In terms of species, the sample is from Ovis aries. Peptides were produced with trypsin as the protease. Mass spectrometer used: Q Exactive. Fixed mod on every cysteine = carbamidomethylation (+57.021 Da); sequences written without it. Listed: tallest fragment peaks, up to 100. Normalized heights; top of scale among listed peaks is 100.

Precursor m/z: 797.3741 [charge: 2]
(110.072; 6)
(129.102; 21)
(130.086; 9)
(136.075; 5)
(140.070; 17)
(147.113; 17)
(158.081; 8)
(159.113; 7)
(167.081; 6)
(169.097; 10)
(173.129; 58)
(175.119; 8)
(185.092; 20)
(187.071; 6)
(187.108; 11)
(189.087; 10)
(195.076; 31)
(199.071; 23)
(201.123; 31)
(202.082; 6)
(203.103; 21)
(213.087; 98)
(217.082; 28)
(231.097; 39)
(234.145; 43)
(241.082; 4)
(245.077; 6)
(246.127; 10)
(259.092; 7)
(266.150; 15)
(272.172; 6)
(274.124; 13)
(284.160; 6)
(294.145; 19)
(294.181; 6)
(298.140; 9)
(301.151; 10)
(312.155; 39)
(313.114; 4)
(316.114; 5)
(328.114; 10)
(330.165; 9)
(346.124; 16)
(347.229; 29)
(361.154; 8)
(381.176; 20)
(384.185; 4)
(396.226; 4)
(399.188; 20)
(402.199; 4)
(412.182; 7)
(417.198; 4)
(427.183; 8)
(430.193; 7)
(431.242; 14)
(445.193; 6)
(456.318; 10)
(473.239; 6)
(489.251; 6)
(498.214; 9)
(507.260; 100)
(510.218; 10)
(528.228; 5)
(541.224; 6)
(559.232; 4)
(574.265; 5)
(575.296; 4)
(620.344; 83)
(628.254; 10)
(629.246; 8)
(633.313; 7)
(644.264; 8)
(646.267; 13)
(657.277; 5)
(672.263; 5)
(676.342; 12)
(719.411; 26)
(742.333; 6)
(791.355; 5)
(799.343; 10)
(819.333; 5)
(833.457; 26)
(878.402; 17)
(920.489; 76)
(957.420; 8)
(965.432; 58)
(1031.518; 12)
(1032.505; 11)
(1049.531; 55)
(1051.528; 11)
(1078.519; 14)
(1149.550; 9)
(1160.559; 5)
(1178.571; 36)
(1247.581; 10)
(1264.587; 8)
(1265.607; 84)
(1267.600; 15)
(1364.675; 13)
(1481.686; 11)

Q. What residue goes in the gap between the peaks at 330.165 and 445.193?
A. Between the peaks lies a gap of 115.028, matching aspartate (D), for which the residue mass is 115.027.

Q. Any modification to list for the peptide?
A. None to report.

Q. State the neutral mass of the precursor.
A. The calculation (m/z − 1.00728) × 2 returns 1592.734 Da.

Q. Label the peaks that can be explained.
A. 147.113 is y1 +K, 294.181 is y2 +F, 431.242 is y3 +H, 575.296 is y5 +SG, 676.342 is y6 +T, 878.402 is y8 +SD, 965.432 is y9 +S, 1078.519 is y10 +L, 1149.550 is y11 +A, 1264.587 is y12 +D, 201.123 is b2 +SL, 330.165 is b3 +E, 445.193 is b4 +D, 129.102 is y1-H2O, 130.086 is y1-NH3, 312.155 is b3-H2O, 427.183 is b4-H2O, 498.214 is b5-H2O, 173.129 is a2, 417.198 is a4, 110.072 is immonium H

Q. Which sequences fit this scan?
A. SLEDALSSDTSGHFK (prob. 0.99)

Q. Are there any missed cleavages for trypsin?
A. No missed cleavages.

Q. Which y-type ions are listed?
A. y1, y2, y3, y5, y6, y8, y9, y10, y11 and y12.

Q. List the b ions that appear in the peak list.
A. b2, b3 and b4.

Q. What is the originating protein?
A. Annexin A6 (ANXA6, A0AC11BTE7), residues 564 to 578; it is shared, with other genes numbering 1.